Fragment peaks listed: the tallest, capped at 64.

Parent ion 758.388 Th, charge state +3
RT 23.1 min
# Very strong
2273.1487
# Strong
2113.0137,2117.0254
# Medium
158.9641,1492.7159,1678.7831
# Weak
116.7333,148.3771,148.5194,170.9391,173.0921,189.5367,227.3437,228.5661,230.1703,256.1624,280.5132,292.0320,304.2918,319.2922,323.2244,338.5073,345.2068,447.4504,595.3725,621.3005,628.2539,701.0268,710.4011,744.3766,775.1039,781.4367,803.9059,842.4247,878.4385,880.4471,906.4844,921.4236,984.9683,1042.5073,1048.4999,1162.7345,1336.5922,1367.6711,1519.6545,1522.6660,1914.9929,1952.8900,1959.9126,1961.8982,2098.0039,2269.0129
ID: TAADK[TMTpro]DRGEEDADGSK[TMTpro]
Certainty: strong, 85%
Modified residues: a TMTpro tag on K5 and a TMTpro tag on K16
Formula: C80[13C]14H155N23[15N]4O37
Monoisotopic mass: 2272.1428 Da
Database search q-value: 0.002
Observed mass: 2272.142 Da
Order not shown by the fragments: T1-A2, A3-D4, K5-D6, R7-D11, G14-K16
Assignments: 173.0921 = b2, 595.3725 = y3, 701.0268 = y14³⁺, 710.4011 = y4, 781.4367 = y5, 906.4844 = b6, 1367.6711 = y10, 1492.7159 = b11, 1678.7831 = b13, 1914.9929 = y12, 2273.1487 = parent

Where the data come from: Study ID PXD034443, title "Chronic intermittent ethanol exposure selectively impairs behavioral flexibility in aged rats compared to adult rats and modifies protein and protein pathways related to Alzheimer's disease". Taxon: Rattus norvegicus. Protease: trypsin. Recorded on Q Exactive HF.